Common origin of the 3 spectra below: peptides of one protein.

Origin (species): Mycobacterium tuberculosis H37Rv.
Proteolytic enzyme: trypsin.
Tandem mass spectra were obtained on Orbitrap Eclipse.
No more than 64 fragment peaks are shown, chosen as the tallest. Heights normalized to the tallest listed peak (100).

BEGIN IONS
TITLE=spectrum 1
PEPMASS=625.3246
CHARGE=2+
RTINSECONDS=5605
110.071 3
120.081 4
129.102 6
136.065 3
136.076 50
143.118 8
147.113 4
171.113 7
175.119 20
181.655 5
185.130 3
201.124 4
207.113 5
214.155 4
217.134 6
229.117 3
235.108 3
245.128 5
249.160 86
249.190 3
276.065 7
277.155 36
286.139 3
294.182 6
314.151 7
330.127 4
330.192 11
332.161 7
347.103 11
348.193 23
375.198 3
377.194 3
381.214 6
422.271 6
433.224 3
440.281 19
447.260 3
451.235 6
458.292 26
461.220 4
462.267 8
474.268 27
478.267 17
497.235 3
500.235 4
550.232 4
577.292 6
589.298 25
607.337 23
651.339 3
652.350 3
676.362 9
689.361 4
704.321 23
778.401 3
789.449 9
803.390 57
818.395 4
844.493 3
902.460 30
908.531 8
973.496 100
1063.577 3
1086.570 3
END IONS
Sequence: YIAVVDDVAER
P(correct): 0.99
Peak labels: 175.119 = y1 +R; 375.198 = y3 +AE; 474.268 = y4 +V; 589.298 = y5 +D; 704.321 = y6 +D; 803.390 = y7 +V; 902.460 = y8 +V; 973.496 = y9 +A; 277.155 = b2 +YI; 348.193 = b3 +A; 447.260 = b4 +V; 249.160 = a2; 143.118 = internal AV-CO; 171.113 = internal AV; 185.130 = internal IA; 286.139 = internal DVA; 136.076 = imm Y
Likely co-fragmented peptide: C[+57.0215]DALLVDTVSR/2 at m/z 624.82, with 276.065 = b2; 347.103 = b3; 462.267 = y4; 577.292 = y5; 676.362 = y6; 789.449 = y7

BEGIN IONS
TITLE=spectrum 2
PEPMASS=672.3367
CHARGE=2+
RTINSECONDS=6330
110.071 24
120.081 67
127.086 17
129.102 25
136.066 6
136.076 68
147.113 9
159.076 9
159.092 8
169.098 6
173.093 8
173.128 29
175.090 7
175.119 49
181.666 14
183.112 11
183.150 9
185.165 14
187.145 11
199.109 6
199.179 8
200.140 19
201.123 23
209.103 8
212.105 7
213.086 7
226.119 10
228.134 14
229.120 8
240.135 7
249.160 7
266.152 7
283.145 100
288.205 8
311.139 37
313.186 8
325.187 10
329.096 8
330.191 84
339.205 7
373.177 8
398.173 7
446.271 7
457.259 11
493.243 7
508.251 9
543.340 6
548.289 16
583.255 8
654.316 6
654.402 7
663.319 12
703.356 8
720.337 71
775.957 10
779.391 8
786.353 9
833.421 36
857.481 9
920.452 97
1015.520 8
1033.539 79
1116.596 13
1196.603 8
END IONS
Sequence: FYLSLGDELMR
P(correct): 0.99
Peak labels: 175.119 = y1 +R; 548.289 = y4 +ELM; 663.319 = y5 +D; 720.337 = y6 +G; 833.421 = y7 +L; 920.452 = y8 +S; 1033.539 = y9 +L; 1196.603 = y10 +Y; 311.139 = b2 +FY; 1015.520 = y9-H2O; 493.243 = b4-H2O; 283.145 = a2; 173.128 = internal LS-CO; 183.112 = internal LS-H2O; 201.123 = internal LS; 120.081 = imm F; 136.076 = imm Y

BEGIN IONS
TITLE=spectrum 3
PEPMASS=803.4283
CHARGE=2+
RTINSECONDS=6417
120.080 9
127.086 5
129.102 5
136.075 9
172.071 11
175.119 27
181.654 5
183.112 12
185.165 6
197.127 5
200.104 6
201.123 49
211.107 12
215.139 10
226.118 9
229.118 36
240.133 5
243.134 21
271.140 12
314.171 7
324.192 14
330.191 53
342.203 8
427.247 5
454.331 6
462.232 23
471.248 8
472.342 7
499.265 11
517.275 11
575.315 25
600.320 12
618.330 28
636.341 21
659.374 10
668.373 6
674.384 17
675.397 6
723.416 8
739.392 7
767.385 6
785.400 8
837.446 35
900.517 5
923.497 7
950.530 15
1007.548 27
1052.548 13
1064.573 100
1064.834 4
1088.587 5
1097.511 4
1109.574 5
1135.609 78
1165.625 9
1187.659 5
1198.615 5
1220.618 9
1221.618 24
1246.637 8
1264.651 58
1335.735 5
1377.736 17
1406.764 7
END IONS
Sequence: EVIEAGGLYVLGTER
P(correct): 0.99
Peak labels: 175.119 = y1 +R; 462.232 = y4 +GTE; 575.315 = y5 +L; 674.384 = y6 +V; 837.446 = y7 +Y; 950.530 = y8 +L; 1007.548 = y9 +G; 1064.573 = y10 +G; 1135.609 = y11 +A; 1264.651 = y12 +E; 1377.736 = y13 +I; 229.118 = b2 +EV; 342.203 = b3 +I; 471.248 = b4 +E; 1246.637 = y12-H2O; 211.107 = b2-H2O; 324.192 = b3-H2O; 201.123 = a2; 215.139 = internal IE-CO; 243.134 = internal IE; 314.171 = internal IEA; 136.075 = imm Y

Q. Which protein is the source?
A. Protein translocase subunit SecA 1 (secA1, P9WGP5).

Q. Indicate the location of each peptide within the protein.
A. YIAVVDDVAER (416-426), EVIEAGGLYVLGTER (543-557), FYLSLGDELMR (582-592).

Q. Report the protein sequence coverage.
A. 4% of the sequence (37 out of 949 residues).